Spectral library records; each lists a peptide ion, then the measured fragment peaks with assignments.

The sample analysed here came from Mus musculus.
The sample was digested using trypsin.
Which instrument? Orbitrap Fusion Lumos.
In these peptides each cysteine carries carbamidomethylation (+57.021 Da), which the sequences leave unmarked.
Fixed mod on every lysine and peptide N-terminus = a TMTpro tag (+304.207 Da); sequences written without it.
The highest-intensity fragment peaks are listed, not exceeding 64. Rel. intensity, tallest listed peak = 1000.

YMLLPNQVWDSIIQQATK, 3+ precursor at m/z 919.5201
* {825.490, 1000} b4
* {712.406, 490} b3
* {340.163, 272} internal PNQ
* {552.371, 215} y2
* {623.408, 203} y3
* {599.321, 201} b2
* {451.322, 162} y1
* {229.131, 116} internal QQ-CO
* {582.826, 115}
* {751.467, 109} y4
* {212.104, 103} internal PN
* {468.280, 95} b1
* {159.092, 88} imm W
* {879.524, 79} y5
* {439.233, 72} internal PNQV
* {992.610, 72} y6
* {1164.646, 71} b7
* {862.501, 68} y5-NH3
* {1263.712, 62} b8
* {797.497, 60} a4
* {1036.584, 56} b6
* {371.137, 56} internal WDS-H2O
* {734.443, 53} y4-NH3
* {684.412, 53} a3
* {230.171, 53}
* {632.363, 47}
* {305.216, 41} tag ion
* {827.511, 38}
* {101.071, 36} imm Q
* {323.137, 34}
* {740.340, 34} internal PNQVWD
* {824.489, 34}
* {354.110, 33}
* {725.904, 33}
* {389.147, 32} internal WDS
* {725.401, 31}
* {242.151, 29} internal IQ
* {711.410, 27}
* {861.515, 26} y5-H2O
* {302.116, 25} internal WD
* {733.456, 24} y4-H2O
* {240.099, 24}
* {394.212, 23}
* {312.169, 22}
* {257.126, 20} internal QQ
* {422.202, 20}
* {377.185, 20}
* {411.238, 20}
* {431.262, 20} y5-H2O^2
* {388.290, 20}
* {243.110, 19} internal NQ
* {605.399, 17} y3-H2O
* {298.142, 17}
* {844.487, 17}
* {372.128, 17}
* {239.115, 17}
* {571.321, 17} a2
* {200.140, 17}
* {440.297, 16}
* {809.355, 16}
* {723.308, 14}
* {173.130, 14}
* {286.156, 13} internal VW
* {1053.612, 13}
Match confidence: almost certain, 99%

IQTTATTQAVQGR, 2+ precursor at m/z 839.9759
* {1523.830, 1000}
* {1522.829, 577}
* {1261.652, 373} y12
* {418.302, 356} b1
* {1517.826, 336}
* {390.305, 298} a1
* {305.216, 223} tag ion
* {1506.809, 199}
* {546.360, 182} b2
* {1133.590, 175} y11
* {1032.558, 158} y10
* {175.120, 158} y1
* {1505.819, 156}
* {1449.792, 155}
* {1479.809, 154}
* {230.171, 153}
* {931.502, 141} y9
* {759.417, 116} y7
* {860.461, 114} y8
* {1478.804, 112}
* {1244.631, 111} y12-NH3
* {819.499, 105} b5
* {748.456, 93} b4
* {158.093, 90} y1-NH3
* {530.305, 87} y5
* {1374.745, 87}
* {647.404, 73} b3
* {920.539, 72} b6
* {101.072, 68} imm Q
* {493.290, 62}
* {1500.784, 59}
* {1461.782, 59}
* {343.174, 58} y3-NH3
* {730.445, 58} b4-H2O
* {1473.780, 57}
* {230.114, 57} internal QT
* {502.292, 55}
* {1217.599, 54}
* {459.272, 54} y4
* {360.203, 53} y3
* {232.142, 53} y2
* {658.368, 52} y6
* {1243.630, 49} y12-H2O
* {402.200, 48} internal QTTA
* {1553.842, 47}
* {401.244, 45}
* {313.153, 44}
* {451.768, 44}
* {1021.585, 42} b7
* {831.465, 39} prec-NH3^2
* {1033.547, 39}
* {228.137, 38} internal VQ
* {641.340, 38} y6-NH3
* {785.381, 37}
* {365.727, 37}
* {518.366, 36} a2
* {301.152, 36} internal TQA
* {325.165, 35}
* {233.182, 34}
* {1220.690, 33} b9
* {1003.593, 33} b7-H2O
* {1089.569, 33}
* {384.193, 32}
* {326.148, 31}
Match confidence: almost certain, 99%